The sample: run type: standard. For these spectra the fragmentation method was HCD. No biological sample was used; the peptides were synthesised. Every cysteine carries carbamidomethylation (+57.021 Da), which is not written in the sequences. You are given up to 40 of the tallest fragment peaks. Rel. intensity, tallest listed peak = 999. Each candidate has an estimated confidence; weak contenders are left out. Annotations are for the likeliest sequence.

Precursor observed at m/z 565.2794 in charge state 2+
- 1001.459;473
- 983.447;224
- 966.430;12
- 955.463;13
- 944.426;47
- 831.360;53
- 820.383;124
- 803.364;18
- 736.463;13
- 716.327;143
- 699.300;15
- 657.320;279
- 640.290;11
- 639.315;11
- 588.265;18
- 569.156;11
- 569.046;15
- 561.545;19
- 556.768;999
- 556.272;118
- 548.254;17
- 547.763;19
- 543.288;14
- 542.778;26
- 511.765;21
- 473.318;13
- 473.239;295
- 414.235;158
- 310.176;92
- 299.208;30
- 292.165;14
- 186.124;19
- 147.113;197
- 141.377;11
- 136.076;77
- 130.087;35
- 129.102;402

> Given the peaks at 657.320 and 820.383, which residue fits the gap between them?
The spacing of 163.063 matches tyrosine (Y), whose residue mass is 163.063.

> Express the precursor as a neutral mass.
Take the m/z, subtract 1.00728, multiply what remains by 2, and you get 1128.544 Da.

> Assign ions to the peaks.
y1-18 129.102; y1-17 130.087; immonium Y 136.076; y1 147.113; b2 186.124; y2-18 292.165; b3 299.208; y2 310.176; b4 414.235; y3 473.239; precursor-18(2+) 556.272; precursor-17(2+) 556.768; y4 588.265; b6-18 639.315; b6-17 640.290; b6 657.320; y5-17 699.300; y5 716.327; b7-17 803.364; b7 820.383; b8 983.447; y8 1001.459

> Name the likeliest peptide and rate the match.
KGLDQDYYK
Estimated probability: 99%